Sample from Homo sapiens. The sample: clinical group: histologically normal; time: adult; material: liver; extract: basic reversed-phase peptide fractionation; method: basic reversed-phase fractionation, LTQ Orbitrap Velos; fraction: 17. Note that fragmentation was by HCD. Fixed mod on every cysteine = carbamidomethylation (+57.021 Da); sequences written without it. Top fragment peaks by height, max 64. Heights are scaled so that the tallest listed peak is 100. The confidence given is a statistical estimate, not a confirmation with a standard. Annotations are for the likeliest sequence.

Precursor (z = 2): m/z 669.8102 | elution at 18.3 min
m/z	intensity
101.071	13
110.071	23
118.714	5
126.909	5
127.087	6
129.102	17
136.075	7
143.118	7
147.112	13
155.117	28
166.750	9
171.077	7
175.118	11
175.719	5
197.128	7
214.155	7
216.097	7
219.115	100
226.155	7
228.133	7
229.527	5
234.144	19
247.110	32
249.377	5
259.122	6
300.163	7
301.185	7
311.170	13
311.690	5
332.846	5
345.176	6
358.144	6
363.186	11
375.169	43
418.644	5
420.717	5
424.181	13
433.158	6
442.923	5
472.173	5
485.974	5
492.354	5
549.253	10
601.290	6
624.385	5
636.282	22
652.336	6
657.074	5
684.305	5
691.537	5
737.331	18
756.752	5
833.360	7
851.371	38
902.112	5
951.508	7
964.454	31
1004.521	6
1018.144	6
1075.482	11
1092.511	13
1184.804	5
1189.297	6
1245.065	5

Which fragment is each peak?
* 147.112 = y1
* 234.144 = y2
* 363.186 = y3
* 549.253 = y5
* 636.282 = y6
* 737.331 = y7
* 851.371 = y8
* 964.454 = y9
* 1092.511 = y10
* 247.110 = b2
* 375.169 = b3
* 129.102 = y1-18
* 345.176 = y3-18
* 833.360 = y8-18
* 1075.482 = y10-17
* 311.170 = b3-64
* 358.144 = b3-17
* 219.115 = a2
* 216.097 = int NT
* 228.133 = int VQ
* 101.071 = immonium Q

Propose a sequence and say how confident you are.
M[+15.9949]VQINTSGEESK
Reliability: 99%